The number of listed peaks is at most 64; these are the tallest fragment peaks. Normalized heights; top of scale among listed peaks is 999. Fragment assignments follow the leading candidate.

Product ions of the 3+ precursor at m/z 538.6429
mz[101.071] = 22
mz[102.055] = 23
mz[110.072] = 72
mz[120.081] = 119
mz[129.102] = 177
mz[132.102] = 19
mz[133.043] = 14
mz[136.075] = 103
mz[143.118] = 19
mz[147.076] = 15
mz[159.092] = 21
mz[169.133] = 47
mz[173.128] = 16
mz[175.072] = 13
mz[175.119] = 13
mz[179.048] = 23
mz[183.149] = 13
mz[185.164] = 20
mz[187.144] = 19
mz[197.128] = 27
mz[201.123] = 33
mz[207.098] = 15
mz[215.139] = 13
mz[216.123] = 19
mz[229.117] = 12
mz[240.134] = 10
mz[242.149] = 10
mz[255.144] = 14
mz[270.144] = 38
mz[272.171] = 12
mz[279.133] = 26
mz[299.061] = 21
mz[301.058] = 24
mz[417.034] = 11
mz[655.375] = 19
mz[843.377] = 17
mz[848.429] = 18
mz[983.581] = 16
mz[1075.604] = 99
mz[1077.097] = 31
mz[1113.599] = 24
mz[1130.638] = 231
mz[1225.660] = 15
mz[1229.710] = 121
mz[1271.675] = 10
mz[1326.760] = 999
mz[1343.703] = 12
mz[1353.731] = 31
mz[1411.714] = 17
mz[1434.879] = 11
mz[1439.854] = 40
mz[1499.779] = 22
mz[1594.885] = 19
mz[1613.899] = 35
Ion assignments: y1 (175.119); y2 (272.171); y9 (983.581); y10 (1130.638); y11 (1229.710); y12 (1326.760); y13 (1439.854); b2 (175.072); y2-NH3 (255.144); y10-NH3 (1113.599); y12-NH3++ (655.375); b3-H2O (270.144); b12-H2O (1225.660); a2 (147.076); int PV-CO (169.133); int SI-CO (173.128); int TI-CO (187.144); int PV (197.128); int SI (201.123); int TI (215.139); immonium Q (101.071); immonium F (120.081)
Match: SSIPVFQRGGTIVPR
Est. probability: 0.99
Modifications: none
Calculated monoisotopic mass: 1612.9049 Da
Backbone bonds with an ion: 7 of 14
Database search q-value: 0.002
Protein match: Neutral alpha-glucosidase AB (Ganab, Q8BHN3)
Taxon: Mus musculus
Observed mass: 1612.907 Da
Residues the ladder does not order: Q7-V13

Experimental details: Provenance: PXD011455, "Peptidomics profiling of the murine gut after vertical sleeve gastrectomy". organism=Mus musculus. Conditions of this sample: extract: 80% acetonitrile supernatant, HLB solid phase extraction, reduced and alkylated peptides. Data were acquired on peptides that had not been treated with a protease. The data come from Q Exactive.